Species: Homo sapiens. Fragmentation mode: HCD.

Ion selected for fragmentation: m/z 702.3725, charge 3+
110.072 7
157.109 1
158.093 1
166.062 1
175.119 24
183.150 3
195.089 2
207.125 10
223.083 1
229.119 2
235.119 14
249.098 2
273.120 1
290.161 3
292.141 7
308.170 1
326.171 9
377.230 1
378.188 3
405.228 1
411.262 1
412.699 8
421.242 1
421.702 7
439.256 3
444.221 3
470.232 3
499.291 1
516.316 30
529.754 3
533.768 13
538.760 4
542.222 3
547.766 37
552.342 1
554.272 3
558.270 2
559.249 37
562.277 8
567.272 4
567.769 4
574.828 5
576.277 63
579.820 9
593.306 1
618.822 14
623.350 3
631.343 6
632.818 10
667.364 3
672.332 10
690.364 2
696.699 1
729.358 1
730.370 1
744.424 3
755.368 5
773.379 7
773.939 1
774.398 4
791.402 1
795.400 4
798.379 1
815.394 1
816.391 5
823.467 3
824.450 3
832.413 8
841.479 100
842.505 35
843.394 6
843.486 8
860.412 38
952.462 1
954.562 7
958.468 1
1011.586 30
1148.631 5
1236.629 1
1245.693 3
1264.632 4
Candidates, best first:
  RGTEDITSPHGIPLDLLDR	99%
Molecular formula: C90H149N27O31 | Monoisotopic mass: 2104.0913 Da | Bonds covered: 14 of 18 | Protein: RuvB-like 1 (RUVBL1, Q9Y265) | Neutral mass: 2104.096 Da
Marked peaks: Imm-H 110.07, y1-18 157.11, b3^2 158.09, y1 175.12, int. HG 195.09, int. PH-28 207.13, int. DI 229.12, int. PH 235.12, y2-17 273.12, int. PHG 292.14, int. HGI 308.17, int. PLD 326.17, b7-18^2 378.19, int. PHGI 405.23, y7^2 421.24, b8-18^2 421.70, int. IPLD 439.26, b4 444.22, b9-18^2 470.23, y4-17 499.29, y4 516.32, b10-18^2 538.76, b5-17 542.22, b10^2 547.77, int. PLDLL 552.34, b5 559.25, b11-18^2 567.27, b11-18^2 13C 567.77, y10^2 574.83, b11^2 576.28, y11^2 623.35, y5 631.34, b12^2 632.82, int. PLDLLD 667.36, b6 672.33, precursor-17^3 696.70, y6 744.42, b7-18 755.37, b7 773.38, y14^2 773.94, b15^2 795.40, y7-18 823.47, y7-17 824.45, a8 832.41, y7 841.48, b8 860.41, y8 954.56, y9 1011.59, a12 1236.63, y11 1245.69, b12 1264.63